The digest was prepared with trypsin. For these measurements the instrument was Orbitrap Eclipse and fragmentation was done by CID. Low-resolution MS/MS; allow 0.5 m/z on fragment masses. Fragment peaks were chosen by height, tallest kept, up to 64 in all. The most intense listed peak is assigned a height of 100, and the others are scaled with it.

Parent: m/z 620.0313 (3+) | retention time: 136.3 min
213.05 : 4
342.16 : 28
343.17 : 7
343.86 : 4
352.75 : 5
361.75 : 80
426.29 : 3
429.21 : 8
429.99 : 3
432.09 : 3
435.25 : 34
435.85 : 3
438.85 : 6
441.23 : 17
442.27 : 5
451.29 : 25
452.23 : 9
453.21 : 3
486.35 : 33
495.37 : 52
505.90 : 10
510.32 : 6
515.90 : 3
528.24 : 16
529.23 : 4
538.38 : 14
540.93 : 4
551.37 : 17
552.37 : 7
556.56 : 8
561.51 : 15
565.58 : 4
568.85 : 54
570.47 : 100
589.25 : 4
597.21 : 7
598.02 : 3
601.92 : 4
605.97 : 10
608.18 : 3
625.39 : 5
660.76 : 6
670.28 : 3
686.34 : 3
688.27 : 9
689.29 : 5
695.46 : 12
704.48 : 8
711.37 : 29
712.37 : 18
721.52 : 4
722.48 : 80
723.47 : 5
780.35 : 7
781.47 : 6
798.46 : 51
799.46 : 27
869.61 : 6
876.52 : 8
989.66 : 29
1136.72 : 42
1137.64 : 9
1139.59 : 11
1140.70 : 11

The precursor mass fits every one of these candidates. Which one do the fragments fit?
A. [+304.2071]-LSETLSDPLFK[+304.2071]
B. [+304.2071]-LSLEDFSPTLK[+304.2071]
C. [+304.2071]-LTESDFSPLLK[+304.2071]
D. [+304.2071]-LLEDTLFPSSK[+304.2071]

D
Compare the matched b and y ions: 4 for A, 2 for B, 3 for C and 11 for D.

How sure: very high
Annotation: 361.75 -> y4^2+, 426.29 -> y5-H2O^2+, 435.25 -> y5^2+, 438.85 -> b5^2+, 451.29 -> y1, 452.23 -> y1 isotope, 486.35 -> b6-H2O^2+, 495.37 -> b6^2+, 538.38 -> y2, 568.85 -> b7^2+, 625.39 -> y3, 695.46 -> b10-H2O^2+, 722.48 -> y4, 723.47 -> y4 isotope, 869.61 -> y5, 876.52 -> b5, 989.66 -> b6, 1136.72 -> b7, 1137.64 -> b7 isotope